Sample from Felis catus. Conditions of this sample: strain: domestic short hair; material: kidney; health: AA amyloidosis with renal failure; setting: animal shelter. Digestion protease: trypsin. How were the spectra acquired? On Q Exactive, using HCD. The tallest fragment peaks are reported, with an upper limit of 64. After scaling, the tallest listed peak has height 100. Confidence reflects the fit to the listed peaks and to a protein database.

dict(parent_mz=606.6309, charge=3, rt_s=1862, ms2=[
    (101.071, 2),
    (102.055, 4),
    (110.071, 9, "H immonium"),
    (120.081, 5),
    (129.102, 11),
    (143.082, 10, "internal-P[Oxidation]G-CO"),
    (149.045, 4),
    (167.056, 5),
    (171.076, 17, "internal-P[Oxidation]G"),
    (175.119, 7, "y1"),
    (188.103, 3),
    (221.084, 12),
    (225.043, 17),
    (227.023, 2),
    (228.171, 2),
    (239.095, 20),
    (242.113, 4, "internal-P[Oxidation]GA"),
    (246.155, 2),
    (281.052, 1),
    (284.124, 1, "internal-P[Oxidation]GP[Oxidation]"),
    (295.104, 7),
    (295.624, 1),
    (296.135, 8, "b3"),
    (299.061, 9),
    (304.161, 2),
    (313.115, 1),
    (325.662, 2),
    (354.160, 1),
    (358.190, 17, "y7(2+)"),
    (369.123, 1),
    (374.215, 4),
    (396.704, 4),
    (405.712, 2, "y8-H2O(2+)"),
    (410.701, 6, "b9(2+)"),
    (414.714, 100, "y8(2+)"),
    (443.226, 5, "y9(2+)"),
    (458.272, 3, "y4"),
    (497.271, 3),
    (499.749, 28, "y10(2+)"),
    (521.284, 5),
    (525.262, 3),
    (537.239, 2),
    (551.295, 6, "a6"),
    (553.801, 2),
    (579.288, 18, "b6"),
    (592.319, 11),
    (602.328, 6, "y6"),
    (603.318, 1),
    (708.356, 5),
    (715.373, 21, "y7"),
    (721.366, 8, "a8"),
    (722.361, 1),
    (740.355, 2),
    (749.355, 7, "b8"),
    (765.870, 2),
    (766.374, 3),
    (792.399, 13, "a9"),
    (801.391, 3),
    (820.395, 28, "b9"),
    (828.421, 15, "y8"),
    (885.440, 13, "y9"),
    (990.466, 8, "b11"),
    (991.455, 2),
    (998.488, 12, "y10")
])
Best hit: TGHP[Oxidation]GLP[Oxidation]GAP[Oxidation]GP[Oxidation]P[Oxidation]GSP[Oxidation]GLR
Confidence in the match: 70%